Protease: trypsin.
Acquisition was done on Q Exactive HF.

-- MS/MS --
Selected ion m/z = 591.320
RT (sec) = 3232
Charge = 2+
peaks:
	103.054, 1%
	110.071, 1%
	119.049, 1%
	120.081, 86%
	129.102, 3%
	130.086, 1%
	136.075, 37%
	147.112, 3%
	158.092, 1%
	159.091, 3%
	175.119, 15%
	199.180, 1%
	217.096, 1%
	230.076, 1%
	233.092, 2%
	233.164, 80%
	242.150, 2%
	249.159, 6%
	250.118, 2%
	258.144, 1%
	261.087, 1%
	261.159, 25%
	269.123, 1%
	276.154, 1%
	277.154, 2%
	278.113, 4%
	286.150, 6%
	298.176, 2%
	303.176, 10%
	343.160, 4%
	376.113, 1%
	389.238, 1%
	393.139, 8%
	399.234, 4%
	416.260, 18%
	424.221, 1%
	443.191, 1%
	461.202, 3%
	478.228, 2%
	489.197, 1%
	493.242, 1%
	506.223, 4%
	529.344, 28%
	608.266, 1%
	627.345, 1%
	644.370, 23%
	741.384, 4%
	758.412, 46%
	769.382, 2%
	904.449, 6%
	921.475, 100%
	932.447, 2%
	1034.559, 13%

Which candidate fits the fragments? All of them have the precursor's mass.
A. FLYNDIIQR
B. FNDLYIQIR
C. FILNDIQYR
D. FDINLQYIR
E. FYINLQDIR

Option: A; peptide: FLYNDIIQR. b and y ion matches: 10 for A, 4 for B, 4 for C, 2 for D and 5 for E.

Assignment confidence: 99%
Fragment assignments: 921.475 y7, 120.081 imm. F, 233.164 a2, 758.412 y6, 136.075 imm. Y, 529.344 y4, 261.159 b2, 644.370 y5, 416.260 y3, 175.119 y1, 1034.559 y8, 303.176 y2, 393.139 internal YND, 904.449 y7-NH3, 249.159 internal LY-CO, 286.150 y2-NH3, 506.223 internal LYND, 278.113 internal YN, 741.384 y6-NH3, 399.234 y3-NH3, 343.160 internal NDI, 277.154 internal LY, 250.118 internal YN-CO, 242.150 internal IQ, 230.076 internal ND, 627.345 y5-NH3, 158.092 y1-NH3, 424.221 b3